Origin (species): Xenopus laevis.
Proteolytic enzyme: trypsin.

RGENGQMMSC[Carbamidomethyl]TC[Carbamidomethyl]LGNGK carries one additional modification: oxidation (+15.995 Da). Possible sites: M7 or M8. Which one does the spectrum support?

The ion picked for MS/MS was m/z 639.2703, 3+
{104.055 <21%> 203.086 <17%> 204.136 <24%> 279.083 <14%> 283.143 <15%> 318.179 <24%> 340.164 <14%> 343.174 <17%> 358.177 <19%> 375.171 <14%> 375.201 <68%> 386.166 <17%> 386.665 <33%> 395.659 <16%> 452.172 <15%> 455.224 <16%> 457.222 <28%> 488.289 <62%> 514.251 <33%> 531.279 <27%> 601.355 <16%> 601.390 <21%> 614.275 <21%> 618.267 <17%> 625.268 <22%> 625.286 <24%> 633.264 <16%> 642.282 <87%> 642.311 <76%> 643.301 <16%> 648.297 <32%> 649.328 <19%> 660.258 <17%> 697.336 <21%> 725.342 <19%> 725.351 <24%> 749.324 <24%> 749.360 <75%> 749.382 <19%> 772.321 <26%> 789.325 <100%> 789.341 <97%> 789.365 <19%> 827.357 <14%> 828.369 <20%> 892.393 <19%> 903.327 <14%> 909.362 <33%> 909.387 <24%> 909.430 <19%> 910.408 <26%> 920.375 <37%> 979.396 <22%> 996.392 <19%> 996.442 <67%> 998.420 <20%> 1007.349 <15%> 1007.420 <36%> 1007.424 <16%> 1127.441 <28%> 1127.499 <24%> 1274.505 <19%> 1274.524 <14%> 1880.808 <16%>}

When tested against b7 at 789.325 and y10 at 1127.441, the placement at M7 holds and the placement at M8 does not. Position of the modification: M7. Written out: RGENGQM[Oxidation]MSC[Carbamidomethyl]TC[Carbamidomethyl]LGNGK.

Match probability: 98%
Annotated peaks:
789.325 → b7
642.282 → b6
749.360 → y7
375.201 → y4
996.442 → y9
488.289 → y5
920.375 → b8
1007.420 → b9
386.665 → b7-NH3^2
514.251 → b5
648.297 → y6
457.222 → b4
1127.441 → y10
772.321 → b7-NH3
909.387 → y8
204.136 → y2
318.179 → y3
979.396 → y9-NH3
625.268 → b6-NH3
104.055 → M immonium
358.177 → y4-NH3
725.342 → b7-CH4SO
892.393 → y8-NH3
1274.505 → y11
343.174 → b3
386.166 → b7-H2O^2
633.264 → parent-H2O^3
452.172 → b8-NH3^2
903.327 → b8-NH3
279.083 → int. M[Oxidation]M
375.171 → y7^2